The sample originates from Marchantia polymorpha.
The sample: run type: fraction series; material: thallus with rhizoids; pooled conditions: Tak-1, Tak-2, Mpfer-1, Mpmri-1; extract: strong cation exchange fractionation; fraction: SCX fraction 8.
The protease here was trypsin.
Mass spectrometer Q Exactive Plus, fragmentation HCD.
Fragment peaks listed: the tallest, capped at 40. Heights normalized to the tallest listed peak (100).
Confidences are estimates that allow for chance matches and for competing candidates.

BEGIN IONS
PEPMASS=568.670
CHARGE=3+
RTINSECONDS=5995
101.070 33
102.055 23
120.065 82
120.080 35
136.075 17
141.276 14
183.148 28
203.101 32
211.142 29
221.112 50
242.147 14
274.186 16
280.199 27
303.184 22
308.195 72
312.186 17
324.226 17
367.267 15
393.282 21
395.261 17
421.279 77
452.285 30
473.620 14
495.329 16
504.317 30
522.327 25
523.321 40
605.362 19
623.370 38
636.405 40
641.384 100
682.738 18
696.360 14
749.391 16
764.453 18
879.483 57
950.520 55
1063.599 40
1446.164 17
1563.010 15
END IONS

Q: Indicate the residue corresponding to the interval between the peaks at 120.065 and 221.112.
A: The spacing of 101.047 matches threonine (T), whose residue mass is 101.048.

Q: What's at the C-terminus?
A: Threonine, written T.

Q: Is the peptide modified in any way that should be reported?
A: No, there is none to report.

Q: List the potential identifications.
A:
* APILGALQDALPPILTT	99%

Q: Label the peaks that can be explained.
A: 120.065 (y1); 221.112 (y2); 641.384 (y6); 395.261 (b4); 452.285 (b5); 523.321 (b6); 636.405 (b7); 764.453 (b8); 879.483 (b9); 950.520 (b10); 1063.599 (b11); 102.055 (y1-H2O); 203.101 (y2-H2O); 623.370 (y6-H2O); 367.267 (a4); 495.329 (a6); 183.148 (PI-CO internal); 211.142 (PI internal); 242.147 (LQ internal); 308.195 (LPP internal); 324.226 (PIL internal); 421.279 (LPPI internal); 522.327 (PPILT internal); 101.070 (Q immonium)

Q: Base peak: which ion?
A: At m/z 641.384 the ion is y6, which denotes the last 6 residues (PPILTT), charge 1+.